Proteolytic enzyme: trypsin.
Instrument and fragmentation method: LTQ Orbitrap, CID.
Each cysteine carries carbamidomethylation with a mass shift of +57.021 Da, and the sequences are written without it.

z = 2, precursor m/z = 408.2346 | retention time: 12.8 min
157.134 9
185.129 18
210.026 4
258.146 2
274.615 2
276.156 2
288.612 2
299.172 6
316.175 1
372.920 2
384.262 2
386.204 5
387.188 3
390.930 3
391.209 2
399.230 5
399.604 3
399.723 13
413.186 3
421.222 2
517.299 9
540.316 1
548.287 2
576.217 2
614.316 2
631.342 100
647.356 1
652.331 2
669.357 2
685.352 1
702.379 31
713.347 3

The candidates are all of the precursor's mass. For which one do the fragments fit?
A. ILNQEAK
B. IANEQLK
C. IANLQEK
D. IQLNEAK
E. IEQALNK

C, that is, IANLQEK. Matching b and y ions: 2 for A, 7 for B, 9 for C, 2 for D and 2 for E.

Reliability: 99%
Fragment assignments:
a2 157.134
b2 185.129
y2-H2O 258.146
y2 276.156
b3 299.172
y5²⁺ 316.175
y3-H2O 386.204
y3-NH3 387.188
precursor-H2O²⁺ 399.230
precursor-NH3²⁺ 399.723
y4 517.299
b5 540.316
y5-NH3 614.316
y5 631.342
b6-NH3 652.331
b6 669.357
y6-NH3 685.352
y6 702.379